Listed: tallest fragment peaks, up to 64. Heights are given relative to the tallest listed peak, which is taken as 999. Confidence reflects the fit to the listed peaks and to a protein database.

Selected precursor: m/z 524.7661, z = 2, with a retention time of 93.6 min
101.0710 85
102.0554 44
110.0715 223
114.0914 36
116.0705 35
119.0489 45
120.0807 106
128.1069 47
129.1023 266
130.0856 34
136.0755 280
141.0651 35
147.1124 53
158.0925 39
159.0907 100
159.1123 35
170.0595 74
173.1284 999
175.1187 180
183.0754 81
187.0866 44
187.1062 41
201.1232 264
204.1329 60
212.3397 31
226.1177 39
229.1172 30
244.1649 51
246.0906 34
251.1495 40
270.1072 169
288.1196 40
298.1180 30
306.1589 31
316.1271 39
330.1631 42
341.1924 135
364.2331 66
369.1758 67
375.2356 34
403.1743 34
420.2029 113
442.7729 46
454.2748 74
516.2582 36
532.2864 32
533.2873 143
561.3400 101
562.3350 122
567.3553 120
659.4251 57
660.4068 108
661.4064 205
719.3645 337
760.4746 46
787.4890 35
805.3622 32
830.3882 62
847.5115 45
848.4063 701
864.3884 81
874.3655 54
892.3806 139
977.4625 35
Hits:
#1 TVEWLNMR [99%]
Modified residues: none; Error: +0.5 ppm; Matched intensity: 46%; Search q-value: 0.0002; Measured neutral mass: 1047.518 Da
Ions assigned:
173.1284  a2
848.4063  y6
719.3645  y5
201.1232  b2
175.1187  y1
533.2873  y4
420.2029  y3
159.0907  imm. W
102.0554  imm. E
330.1631  b3
316.1271  internal EW
158.0925  y1-NH3
246.0906  internal NM
403.1743  y3-NH3
306.1589  y2
298.1180  internal EW-H2O
229.1172  internal VE

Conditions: The sample originates from Mus musculus. The sample: genotype: wild type; material: kidney; extract: integral membrane fraction (carbonate-extracted); time: adult. Digested with trypsin.